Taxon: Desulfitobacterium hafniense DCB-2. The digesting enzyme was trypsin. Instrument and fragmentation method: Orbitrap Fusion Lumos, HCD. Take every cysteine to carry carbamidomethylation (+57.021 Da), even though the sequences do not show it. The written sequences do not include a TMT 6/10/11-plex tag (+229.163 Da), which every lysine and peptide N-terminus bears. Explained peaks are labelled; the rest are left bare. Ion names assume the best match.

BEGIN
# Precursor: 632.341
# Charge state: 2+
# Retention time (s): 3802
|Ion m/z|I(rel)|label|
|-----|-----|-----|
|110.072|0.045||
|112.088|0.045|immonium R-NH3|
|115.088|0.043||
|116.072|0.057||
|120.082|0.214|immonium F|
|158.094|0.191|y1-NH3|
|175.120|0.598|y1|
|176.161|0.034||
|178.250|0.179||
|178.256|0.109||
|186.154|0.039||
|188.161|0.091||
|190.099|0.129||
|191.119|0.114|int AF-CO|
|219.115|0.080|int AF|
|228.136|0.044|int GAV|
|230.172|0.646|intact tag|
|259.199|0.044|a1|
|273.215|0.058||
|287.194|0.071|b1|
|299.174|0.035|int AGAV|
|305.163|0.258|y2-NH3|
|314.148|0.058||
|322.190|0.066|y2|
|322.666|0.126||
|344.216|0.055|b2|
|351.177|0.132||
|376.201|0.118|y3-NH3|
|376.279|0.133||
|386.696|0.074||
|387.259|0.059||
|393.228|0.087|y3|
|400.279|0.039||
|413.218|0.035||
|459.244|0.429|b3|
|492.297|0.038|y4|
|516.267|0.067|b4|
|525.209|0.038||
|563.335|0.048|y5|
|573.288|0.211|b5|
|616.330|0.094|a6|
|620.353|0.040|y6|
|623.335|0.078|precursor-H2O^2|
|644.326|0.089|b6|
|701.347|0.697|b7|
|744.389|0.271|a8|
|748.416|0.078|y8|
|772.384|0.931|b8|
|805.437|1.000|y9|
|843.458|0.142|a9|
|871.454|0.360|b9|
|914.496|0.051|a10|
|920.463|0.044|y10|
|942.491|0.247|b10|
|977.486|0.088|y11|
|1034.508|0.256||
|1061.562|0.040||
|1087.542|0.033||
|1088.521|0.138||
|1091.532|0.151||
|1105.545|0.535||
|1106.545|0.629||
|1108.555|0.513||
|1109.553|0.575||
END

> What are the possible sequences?
1. GGDGGAGAVAFR (confidence 99%)

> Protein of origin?
GTPase Obg (obg, B8FUR9), residues 12 to 23.

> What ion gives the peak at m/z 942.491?
The peak at m/z 942.491 is assigned to b10, which represents the first 10 residues (GGDGGAGAVA), charge 1+.

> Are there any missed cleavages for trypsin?
Zero missed sites.